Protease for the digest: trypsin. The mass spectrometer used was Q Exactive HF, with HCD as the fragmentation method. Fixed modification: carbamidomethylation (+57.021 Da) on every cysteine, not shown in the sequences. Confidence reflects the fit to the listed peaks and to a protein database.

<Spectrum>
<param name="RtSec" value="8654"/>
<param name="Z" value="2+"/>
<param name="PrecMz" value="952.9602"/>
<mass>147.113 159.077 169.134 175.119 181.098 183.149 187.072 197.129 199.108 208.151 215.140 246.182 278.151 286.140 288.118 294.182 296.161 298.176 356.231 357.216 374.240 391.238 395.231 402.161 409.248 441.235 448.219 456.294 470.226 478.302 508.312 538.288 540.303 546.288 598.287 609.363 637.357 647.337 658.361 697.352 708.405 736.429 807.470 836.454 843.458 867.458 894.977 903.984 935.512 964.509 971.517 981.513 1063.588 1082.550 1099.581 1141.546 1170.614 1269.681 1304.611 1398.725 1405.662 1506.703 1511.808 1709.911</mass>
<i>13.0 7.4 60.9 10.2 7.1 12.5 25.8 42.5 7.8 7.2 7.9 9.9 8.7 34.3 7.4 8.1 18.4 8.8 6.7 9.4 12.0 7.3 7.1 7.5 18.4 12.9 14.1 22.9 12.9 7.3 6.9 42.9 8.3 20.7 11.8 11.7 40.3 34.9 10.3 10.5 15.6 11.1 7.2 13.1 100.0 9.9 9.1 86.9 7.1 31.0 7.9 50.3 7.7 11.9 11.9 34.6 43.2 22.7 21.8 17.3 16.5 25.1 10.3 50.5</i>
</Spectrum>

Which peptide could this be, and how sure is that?
GEVITTYCPANNEPIAR
Est. probability: 0.99
Competing matches: n/a

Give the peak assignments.
159.077 a2, 175.119 y1, 187.072 b2, 286.140 b3, 456.294 y4, 981.513 y9, 1141.546 y10, 1304.611 y11, 1405.662 y12, 1506.703 y13
Probable second peptide in the scan: VPPTLEVAQQPVTGDQVK, charge 2, m/z 953.52; its peaks: 147.113 y1, 197.129 b2, 246.182 y2, 294.182 b3, 374.240 y3, 395.231 b4, 508.312 b5, 546.288 y5, 637.357 b6, 647.337 y6, 736.429 b7, 843.458 y8, 971.517 y9, 1099.581 y10, 1170.614 y11, 1269.681 y12, 1398.725 y13, 1511.808 y14, 1709.911 y16